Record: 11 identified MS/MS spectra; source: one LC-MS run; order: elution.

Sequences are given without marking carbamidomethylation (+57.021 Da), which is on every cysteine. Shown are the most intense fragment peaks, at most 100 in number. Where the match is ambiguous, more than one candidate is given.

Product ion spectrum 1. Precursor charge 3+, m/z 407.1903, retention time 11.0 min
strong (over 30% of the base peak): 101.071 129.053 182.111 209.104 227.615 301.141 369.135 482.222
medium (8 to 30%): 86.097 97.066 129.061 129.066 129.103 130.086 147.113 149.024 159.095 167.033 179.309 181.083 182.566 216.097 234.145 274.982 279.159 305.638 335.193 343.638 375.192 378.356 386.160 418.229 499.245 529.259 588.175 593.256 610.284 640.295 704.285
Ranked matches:
- AHCIQQM[Oxidation]TSK, secure, 99%
Annotated peaks:
86.097: immonium L/I
101.071: immonium Q
129.103: y1-H2O
130.086: y1-NH3
147.113: y1
159.095: y3-H2O²⁺
209.104: b2
234.145: y2
305.638: b5²⁺
335.193: y3
369.135: b3
418.229: y4-CH4SO
482.222: b4
593.256: b5-NH3
610.284: b5

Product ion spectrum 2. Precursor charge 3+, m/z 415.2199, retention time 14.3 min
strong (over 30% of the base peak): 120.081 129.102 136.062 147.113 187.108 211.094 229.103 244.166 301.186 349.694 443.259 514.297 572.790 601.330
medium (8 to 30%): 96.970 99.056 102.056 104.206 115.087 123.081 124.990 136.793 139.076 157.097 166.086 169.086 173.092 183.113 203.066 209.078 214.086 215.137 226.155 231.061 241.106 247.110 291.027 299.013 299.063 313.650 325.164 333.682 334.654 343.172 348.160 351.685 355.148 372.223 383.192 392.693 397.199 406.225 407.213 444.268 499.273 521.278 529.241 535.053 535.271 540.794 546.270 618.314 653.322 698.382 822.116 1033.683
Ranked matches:
- VM[Oxidation]KGNPSAAAGPK, secure, 99%
Organism: Mus musculus
Annotated peaks:
129.102: y1-H2O
147.113: y1
183.113: b2-CH4SO
226.155: y2-H2O
229.103: b2-H2O
244.166: y2
247.110: b2
301.186: y3
313.650: b6-NH3²⁺
349.694: y8²⁺
372.223: y4
443.259: y5
499.273: y11²⁺
514.297: y6
529.241: b5-NH3
540.794: y12-CH4SO²⁺
546.270: b5
572.790: y12²⁺
601.330: y7
698.382: y8

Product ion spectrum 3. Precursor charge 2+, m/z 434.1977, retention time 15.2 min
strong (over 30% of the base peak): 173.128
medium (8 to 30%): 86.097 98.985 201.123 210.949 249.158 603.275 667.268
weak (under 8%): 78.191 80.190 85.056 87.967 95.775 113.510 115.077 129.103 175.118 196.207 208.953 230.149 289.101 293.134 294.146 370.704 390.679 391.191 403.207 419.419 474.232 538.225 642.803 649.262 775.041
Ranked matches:
- SLEM[Oxidation]SER, secure, 99%
Organism: Mus musculus
Annotated peaks:
86.097: immonium L/I
173.128: a2
175.118: y1
201.123: b2
390.679: y6²⁺
391.191: y3
538.225: y4
649.262: y5-H2O
667.268: y5

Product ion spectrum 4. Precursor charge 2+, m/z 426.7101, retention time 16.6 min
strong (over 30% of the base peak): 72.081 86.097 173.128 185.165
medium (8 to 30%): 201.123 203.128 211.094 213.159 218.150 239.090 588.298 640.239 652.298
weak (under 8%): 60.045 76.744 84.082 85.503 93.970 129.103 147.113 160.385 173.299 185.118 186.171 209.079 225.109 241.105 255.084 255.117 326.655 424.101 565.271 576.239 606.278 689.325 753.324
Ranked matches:
- SLSAM[Oxidation]EAK, probable, 95%
Organism: Mus musculus
Annotated peaks:
60.045: a1
84.082: immonium K-NH3
86.097: immonium L/I
129.103: y1-H2O
147.113: y1
173.128: a2
201.123: b2
218.150: y2
326.655: y6²⁺
565.271: y5
588.298: y6-CH4SO
652.298: y6

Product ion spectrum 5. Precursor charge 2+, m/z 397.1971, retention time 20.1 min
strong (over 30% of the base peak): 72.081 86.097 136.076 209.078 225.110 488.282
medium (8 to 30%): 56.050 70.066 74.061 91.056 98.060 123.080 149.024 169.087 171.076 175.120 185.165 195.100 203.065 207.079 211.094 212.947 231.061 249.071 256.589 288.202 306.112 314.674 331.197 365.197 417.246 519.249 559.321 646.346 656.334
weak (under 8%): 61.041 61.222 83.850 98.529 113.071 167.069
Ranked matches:
- M[Oxidation]SAAELR, secure, 99%
Organism: Mus musculus
Annotated peaks:
86.097: immonium L/I
171.076: b2-CH4SO
175.120: y1
207.079: a2
288.202: y2
306.112: b3
314.674: y6-H2O²⁺
365.197: precursor-CH4SO²⁺
417.246: y3
488.282: y4
559.321: y5
646.346: y6

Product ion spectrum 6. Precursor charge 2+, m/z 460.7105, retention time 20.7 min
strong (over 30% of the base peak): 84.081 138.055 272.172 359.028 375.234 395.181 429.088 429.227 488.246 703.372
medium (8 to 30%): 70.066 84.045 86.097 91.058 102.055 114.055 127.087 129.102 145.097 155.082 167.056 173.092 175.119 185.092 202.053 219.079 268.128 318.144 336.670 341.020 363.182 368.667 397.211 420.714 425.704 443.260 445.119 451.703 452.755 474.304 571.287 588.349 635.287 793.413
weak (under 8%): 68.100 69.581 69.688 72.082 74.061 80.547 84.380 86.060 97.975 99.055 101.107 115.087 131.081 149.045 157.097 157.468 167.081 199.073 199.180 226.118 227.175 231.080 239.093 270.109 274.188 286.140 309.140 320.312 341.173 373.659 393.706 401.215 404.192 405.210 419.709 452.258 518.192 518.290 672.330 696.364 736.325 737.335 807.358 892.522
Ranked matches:
- [Acetyl]-AATM[Oxidation]SEPR, secure, 99%
Organism: Mus musculus
Annotated peaks:
70.066: immonium P
74.061: immonium T
84.045: immonium E-H2O
86.060: a1
102.055: immonium E
114.055: b1
157.097: a2
167.081: b2-H2O
175.119: y1
185.092: b2
268.128: b3-H2O
272.172: y2
286.140: b3
309.140: y5-H2O²⁺
318.144: y5²⁺
336.670: y6-CH4SO²⁺
368.667: y6²⁺
395.181: y7-H2O²⁺
401.215: y3
404.192: y7²⁺
451.703: precursor-H2O²⁺
488.246: y4
571.287: y5-CH4SO
635.287: y5
672.330: y6-CH4SO
736.325: y6
807.358: y7
Apparently also in the isolation window: AM[Oxidation]DNVTVR, 2+, precursor 461.23. Ions: b2 219.079, y2 274.188, y3 375.234, y4 474.304, y5 588.349, y6 703.372

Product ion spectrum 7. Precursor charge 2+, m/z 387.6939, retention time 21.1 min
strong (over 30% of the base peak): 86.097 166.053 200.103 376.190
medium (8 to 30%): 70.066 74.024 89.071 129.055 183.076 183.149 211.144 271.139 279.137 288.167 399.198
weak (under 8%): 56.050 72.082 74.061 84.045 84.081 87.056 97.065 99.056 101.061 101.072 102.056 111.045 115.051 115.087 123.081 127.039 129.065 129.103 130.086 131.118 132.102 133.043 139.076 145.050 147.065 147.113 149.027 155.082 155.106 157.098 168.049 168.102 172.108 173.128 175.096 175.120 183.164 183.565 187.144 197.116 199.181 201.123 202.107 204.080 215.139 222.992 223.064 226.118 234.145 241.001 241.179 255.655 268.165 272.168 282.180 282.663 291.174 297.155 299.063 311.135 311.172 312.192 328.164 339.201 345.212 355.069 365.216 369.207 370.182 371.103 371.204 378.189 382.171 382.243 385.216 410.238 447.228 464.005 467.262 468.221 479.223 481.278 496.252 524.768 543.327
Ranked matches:
- AQAQPIM[Oxidation], probable, 95%
Organism: Mus musculus
Annotated peaks:
70.066: immonium P
84.045: immonium Q-NH3
86.097: immonium L/I
101.072: immonium Q
102.056: y1-CH4SO
166.053: y1
172.108: a2
183.076: b2-NH3
183.149: int. PI-CO
200.103: b2
211.144: int. PI
215.139: y2-CH4SO
226.118: int. QP
271.139: b3
279.137: y2
297.155: int. AQP
312.192: y3-CH4SO
328.164: int. QAQ
339.201: int. QPI
371.204: a4
376.190: y3
382.171: b4-NH3
399.198: b4
410.238: int. AQPI
479.223: b5-NH3
496.252: b5

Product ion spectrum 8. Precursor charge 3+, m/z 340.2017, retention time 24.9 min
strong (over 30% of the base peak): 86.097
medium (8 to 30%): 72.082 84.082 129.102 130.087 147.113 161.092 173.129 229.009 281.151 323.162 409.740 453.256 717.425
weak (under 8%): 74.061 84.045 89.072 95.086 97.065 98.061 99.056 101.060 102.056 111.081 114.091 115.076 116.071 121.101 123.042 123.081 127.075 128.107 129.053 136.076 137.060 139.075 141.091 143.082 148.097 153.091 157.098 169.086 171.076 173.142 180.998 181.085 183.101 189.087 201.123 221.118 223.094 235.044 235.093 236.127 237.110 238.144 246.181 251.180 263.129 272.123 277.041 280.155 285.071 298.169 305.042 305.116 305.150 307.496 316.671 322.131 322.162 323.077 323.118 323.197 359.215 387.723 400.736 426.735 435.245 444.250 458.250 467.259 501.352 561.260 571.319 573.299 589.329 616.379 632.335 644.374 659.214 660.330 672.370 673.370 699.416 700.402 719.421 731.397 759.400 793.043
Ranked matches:
- LSTTDRVVK, secure, 99%
Organism: Mus musculus
Annotated peaks:
72.082: immonium V
74.061: y1²⁺
84.082: immonium K-NH3
86.097: immonium L/I
129.102: y1-H2O
130.087: y1-NH3
147.113: y1
161.092: int. ST-CO
171.076: int. ST-H2O
173.129: y3²⁺
189.087: int. ST
201.123: b2
246.181: y2
251.180: y4²⁺
359.215: y6²⁺
400.736: y7-H2O²⁺
409.740: y7²⁺
444.250: y8-H2O²⁺
453.256: y8²⁺
501.352: y4
616.379: y5
699.416: y6-H2O
700.402: y6-NH3
717.425: y6

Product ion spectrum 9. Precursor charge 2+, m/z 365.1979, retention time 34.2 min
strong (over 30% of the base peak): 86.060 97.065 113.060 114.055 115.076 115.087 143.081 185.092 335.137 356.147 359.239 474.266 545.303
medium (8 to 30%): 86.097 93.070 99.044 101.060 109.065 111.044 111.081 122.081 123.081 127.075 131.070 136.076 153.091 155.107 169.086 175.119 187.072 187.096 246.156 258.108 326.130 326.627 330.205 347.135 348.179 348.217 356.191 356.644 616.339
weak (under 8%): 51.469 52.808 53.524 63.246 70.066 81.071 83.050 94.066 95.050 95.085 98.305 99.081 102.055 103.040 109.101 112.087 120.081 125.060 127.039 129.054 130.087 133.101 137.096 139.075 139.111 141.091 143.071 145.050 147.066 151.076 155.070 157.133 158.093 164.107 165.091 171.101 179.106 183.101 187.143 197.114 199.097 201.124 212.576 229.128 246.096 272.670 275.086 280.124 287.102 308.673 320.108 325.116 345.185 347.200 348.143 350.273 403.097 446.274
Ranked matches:
- [Acetyl]-AAADIAR, secure, 99%
Organism: Mus musculus
Annotated peaks:
86.060: a1
86.097: immonium L/I
112.087: immonium R-NH3
114.055: b1
158.093: y1-NH3
175.119: y1
185.092: b2
229.128: y2-NH3
246.156: y2
258.108: int. AAD
308.673: y6²⁺
356.191: precursor-H2O²⁺
359.239: y3
474.266: y4
545.303: y5
616.339: y6

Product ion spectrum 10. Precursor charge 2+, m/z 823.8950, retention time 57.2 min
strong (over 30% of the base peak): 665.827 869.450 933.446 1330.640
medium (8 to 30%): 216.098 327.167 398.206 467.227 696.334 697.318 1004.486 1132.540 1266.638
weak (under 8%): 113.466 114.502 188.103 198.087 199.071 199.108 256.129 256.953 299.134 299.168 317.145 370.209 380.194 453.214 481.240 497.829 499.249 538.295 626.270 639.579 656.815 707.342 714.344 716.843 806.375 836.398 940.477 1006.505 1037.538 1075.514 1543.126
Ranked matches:
- NTTPTGAAPPAGM[Oxidation]TSTR, probable, 90%
Organism: Mus musculus
Annotated peaks:
188.103: a2
198.087: b2-H2O
199.071: b2-NH3
199.108: int. TP
216.098: b2
256.129: int. PTG
299.134: b3-H2O
317.145: b3
327.167: int. PTGA
398.206: int. PTGAA
467.227: y9²⁺
656.815: y14-H2O²⁺
665.827: y14²⁺
696.334: b8-H2O
697.318: b8-NH3
707.342: y15-H2O²⁺
714.344: b8
836.398: y8
869.450: y9-CH4SO
933.446: y9
1004.486: y10
1075.514: y11
1132.540: y12
1266.638: y14-CH4SO
1330.640: y14

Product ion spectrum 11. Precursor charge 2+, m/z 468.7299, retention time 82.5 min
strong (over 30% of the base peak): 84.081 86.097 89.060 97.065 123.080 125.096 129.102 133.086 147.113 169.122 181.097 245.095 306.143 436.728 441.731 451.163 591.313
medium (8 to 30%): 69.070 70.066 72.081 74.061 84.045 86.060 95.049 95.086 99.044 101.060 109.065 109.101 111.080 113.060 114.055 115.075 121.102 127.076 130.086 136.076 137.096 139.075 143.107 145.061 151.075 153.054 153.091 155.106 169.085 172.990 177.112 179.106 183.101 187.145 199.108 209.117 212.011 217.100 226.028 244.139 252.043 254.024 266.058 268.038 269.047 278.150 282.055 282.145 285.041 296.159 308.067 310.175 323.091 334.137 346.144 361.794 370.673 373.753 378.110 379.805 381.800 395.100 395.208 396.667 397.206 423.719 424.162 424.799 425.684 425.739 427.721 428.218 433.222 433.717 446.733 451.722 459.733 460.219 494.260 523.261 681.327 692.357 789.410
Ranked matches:
- M[Oxidation]PTPPSYK, secure, 99%
Organism: Mus musculus
Annotated peaks:
70.066: immonium P
74.061: immonium T
84.081: immonium K-NH3
129.102: y1-H2O
130.086: y1-NH3
136.076: immonium Y
147.113: y1
181.097: b2-CH4SO
217.100: a2
245.095: b2
282.145: b3-CH4SO
296.159: y5²⁺
310.175: y2
346.144: b3
395.208: y7²⁺
397.206: y3
436.728: precursor-CH4SO²⁺
460.219: precursor-NH3²⁺
494.260: y4
591.313: y5
692.357: y6
789.410: y7

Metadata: organism=Mus musculus. Sample conditions: material: cortical synaptosomes; genotype: wild type; time: postnatal day 5. Digestion: trypsin. MS/MS acquired on Q Exactive.